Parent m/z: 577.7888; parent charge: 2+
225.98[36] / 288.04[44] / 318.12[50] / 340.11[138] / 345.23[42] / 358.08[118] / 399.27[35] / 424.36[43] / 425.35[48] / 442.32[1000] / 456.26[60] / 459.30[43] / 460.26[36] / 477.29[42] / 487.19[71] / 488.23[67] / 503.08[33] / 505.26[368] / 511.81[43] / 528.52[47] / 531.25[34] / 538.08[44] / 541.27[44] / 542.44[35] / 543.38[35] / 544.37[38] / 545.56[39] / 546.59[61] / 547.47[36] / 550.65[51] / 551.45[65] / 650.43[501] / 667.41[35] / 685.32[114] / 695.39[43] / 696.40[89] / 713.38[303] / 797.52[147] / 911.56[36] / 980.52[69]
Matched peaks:
m/z 345.23: y3
m/z 442.32: y4
m/z 650.43: y6
m/z 797.52: y7
m/z 399.27: y7^2
m/z 911.56: y8
m/z 456.26: y8^2
m/z 358.08: b3
m/z 505.26: b4
m/z 713.38: b6
m/z 980.52: b9
m/z 424.36: y4-H2O
m/z 425.35: y4-NH3
m/z 340.11: b3-H2O
m/z 487.19: b4-H2O
m/z 695.39: b6-H2O
m/z 696.40: b6-NH3
m/z 477.29: a4
m/z 685.32: a6
Interpretation: [Formyl]-NTNFAHPAVR
Reliability: leaning, 70%
Runners-up: NT[Formyl]NFAHPAVR, doubtful, 20%; none of these, doubtful, 10%
Neutral mass: 1153.563 Da

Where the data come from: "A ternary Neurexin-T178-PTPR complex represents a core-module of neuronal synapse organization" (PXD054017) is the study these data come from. Organisms in this study: Mus musculus and Rattus norvegicus. Sample details: material: brain membrane fraction; treatment: affinity purification with anti-NRX1-3; method: Orbitrap Elite, CID top10. The protease here was trypsin. Fragments were measured at unit resolution, so match them within 0.5 m/z.